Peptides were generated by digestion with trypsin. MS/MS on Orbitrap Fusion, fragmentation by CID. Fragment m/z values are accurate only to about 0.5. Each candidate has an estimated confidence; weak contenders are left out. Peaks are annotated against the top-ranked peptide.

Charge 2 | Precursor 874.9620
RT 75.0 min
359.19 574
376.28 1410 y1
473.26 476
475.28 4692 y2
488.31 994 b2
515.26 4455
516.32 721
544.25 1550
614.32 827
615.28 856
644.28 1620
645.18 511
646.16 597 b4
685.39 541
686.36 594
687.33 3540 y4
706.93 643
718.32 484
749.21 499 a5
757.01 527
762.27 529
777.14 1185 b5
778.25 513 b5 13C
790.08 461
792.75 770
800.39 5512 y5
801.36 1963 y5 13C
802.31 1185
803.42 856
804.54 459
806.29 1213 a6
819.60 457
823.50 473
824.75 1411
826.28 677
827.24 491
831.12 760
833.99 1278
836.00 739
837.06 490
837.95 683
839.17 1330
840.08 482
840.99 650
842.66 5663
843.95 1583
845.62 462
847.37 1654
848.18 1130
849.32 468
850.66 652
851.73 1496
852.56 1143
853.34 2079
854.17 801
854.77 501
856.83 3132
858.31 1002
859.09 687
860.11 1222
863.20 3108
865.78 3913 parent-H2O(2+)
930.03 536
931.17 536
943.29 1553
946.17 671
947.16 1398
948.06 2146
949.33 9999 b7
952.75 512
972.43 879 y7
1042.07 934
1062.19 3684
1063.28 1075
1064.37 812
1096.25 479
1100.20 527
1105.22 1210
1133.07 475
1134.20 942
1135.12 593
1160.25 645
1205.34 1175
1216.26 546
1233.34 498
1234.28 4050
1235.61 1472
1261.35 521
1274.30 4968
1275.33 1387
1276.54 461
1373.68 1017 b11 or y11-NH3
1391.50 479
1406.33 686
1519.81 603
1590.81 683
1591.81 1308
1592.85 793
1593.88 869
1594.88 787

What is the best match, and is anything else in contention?
[TMT6plex]-EETGMGDIPDVK[TMT6plex]
How sure: confident

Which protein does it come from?
Volume-regulated anion channel subunit LRRC8E (LRRC8E, Q6NSJ5), residues 349 to 360.

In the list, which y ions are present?
y1, y2, y4, y5 and y7.